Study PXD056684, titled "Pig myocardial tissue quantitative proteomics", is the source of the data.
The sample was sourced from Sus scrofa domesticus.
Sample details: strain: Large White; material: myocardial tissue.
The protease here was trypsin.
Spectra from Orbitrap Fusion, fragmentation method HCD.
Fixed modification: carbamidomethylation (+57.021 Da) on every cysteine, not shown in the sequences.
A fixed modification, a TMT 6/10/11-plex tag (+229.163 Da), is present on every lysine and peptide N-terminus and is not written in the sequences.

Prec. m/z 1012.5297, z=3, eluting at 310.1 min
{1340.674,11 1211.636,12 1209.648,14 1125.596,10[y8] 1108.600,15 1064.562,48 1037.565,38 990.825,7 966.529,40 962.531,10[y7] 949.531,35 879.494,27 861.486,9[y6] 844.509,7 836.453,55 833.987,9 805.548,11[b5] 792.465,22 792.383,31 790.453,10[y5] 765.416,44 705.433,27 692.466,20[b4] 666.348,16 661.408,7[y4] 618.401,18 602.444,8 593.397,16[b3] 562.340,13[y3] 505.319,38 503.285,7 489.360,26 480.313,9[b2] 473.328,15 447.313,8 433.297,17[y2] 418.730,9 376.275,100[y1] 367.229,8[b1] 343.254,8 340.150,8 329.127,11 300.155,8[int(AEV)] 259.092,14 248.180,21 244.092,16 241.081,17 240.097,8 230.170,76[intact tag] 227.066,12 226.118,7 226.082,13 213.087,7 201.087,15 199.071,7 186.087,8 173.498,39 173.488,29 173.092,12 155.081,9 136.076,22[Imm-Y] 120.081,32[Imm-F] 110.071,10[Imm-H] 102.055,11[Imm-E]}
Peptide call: HILVINNSQFDDEGVYTAEVEGK
Confidence in the match: 0.99
Modified residues: only the fixed ones; Molecular formula: C129[13C]8H213N31[15N]2O44; Calculated mass: 3034.5653 Da; Bonds covered: 13 of 22; Precursor neutral mass: 3034.567 Da; Residues whose order the peaks leave open: N6-V15